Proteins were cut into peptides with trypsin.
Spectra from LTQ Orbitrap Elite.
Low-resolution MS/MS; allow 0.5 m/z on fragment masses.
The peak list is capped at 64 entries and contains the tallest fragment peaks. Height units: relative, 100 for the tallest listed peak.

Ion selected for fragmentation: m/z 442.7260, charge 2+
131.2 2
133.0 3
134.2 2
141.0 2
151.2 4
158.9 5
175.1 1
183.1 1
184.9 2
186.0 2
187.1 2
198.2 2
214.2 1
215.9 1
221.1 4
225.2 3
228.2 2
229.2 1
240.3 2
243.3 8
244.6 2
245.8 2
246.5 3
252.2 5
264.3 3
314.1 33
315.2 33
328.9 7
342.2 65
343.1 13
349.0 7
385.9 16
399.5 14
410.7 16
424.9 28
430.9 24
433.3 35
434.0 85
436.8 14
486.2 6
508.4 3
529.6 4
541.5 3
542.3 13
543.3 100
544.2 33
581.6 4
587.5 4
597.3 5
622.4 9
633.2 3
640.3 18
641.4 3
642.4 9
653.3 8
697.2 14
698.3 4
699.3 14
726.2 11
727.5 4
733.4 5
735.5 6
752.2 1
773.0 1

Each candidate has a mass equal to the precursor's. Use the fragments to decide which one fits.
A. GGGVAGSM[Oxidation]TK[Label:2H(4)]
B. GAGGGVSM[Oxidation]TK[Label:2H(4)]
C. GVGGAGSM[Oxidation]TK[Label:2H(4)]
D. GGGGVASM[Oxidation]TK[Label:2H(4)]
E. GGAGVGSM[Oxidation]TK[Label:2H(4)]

The peptide is GGAGVGSM[Oxidation]TK[Label:2H(4)] (E). Counting the matched b and y ions gives 8 for A, 9 for B, 8 for C, 8 for D and 12 for E.

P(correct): 99%
Marked peaks: 543.3 is y5; 434.0 is precursor-H2O++; 342.2 is b5; 544.2 is y5 iso1; 385.9 is y8++; 399.5 is y3 or b6; 699.3 is y7; 642.4 is y6; 243.3 is b4; 252.2 is y2; 151.2 is y1; 225.2 is b4-H2O; 633.2 is b8; 186.0 is b3